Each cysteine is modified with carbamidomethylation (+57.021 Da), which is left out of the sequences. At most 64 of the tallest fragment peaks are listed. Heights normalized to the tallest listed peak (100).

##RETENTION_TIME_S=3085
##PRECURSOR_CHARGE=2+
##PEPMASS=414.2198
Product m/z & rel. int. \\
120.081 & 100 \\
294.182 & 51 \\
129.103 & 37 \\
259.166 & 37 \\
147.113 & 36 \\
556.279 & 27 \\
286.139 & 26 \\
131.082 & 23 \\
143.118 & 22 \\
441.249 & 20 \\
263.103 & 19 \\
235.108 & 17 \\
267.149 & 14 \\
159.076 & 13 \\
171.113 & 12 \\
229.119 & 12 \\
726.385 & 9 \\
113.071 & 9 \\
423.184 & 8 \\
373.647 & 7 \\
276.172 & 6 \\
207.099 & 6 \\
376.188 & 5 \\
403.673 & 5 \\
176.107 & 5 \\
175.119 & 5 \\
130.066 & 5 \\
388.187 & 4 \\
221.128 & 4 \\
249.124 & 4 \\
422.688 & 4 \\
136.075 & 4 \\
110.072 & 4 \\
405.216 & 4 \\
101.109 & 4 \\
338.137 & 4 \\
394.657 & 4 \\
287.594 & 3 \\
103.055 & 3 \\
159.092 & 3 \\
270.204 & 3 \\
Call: TGIDFFK
Certainty: firm
Chemical formula: C40H58N8O11; Precursor mass error: +3.1 ppm; Matched intensity: 75%; Bond coverage: 6 of 6; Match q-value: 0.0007; Measured neutral mass: 826.425 Da; Residues the ladder does not order: none
Fragment assignments: immonium F 120.081 | y_2 294.182 | y_1-H2O 129.103 | y_1 147.113 | y_4 556.279 | int. GID 286.139 | a_2 131.082 | int. GI-CO 143.118 | y_3 441.249 | int. DF 263.103 | int. DF-CO 235.108 | b_2 159.076 | int. GI 171.113 | int. ID 229.119 | y_6 726.385 | y_2-H2O 276.172 | int. IDF 376.188 | parent-H2O++ 405.216 | immonium K 101.109

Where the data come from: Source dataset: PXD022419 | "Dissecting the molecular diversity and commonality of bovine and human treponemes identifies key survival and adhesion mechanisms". Sample details: material: cell pellet. Enzymatic digestion was performed using trypsin. The instrument in this experiment was Q Exactive.